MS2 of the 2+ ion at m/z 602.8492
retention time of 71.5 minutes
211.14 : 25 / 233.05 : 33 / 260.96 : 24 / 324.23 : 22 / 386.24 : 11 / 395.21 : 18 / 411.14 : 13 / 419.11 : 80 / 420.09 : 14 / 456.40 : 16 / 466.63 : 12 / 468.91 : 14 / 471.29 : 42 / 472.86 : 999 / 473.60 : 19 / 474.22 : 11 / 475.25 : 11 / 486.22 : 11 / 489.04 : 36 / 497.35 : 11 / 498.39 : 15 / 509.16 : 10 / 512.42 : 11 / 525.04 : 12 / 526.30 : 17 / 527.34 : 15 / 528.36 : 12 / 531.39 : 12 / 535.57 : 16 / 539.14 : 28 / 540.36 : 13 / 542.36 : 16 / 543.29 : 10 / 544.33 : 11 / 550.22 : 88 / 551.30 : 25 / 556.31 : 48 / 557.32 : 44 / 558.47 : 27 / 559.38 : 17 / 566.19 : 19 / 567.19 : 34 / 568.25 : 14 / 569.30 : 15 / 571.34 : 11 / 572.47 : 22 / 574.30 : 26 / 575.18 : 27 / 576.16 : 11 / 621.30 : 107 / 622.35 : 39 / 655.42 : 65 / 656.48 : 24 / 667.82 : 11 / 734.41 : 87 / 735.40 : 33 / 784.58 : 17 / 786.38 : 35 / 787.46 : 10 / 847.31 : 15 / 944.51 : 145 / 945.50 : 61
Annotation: a2 (233.05); y3 (419.11); y3 M+1 (420.09); b4 (471.29); y8^2+ (472.86); y4 (550.22); y4 M+1 (551.30); a5 (556.31); y5 (621.30); y5 M+1 (622.35); b6 (655.42); b6 M+1 (656.48); y6 (734.41); y6 M+1 (735.40); b7 (786.38); b7 M+1 (787.46); y8 (944.51); y8 M+1 (945.50)
Possible identities:
1. FIPLLAMPFR [99%]
Monoisotopic mass: 1203.6838 Da
Matched intensity: 72%
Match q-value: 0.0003
From protein: RNA cytidine acetyltransferase (TCDM_05153, V5BJF5)
Precursor neutral mass: 1203.684 Da

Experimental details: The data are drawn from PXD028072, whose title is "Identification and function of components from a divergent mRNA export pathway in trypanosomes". Sample origin: Trypanosoma cruzi Dm28c. Conditions of this sample: strain: Dm28c; treatment: pull-down bait TcSub2. The protein sample was treated with trypsin for digestion. Measured on LTQ Orbitrap XL ETD. Expect fragment mass errors of up to 0.5 m/z.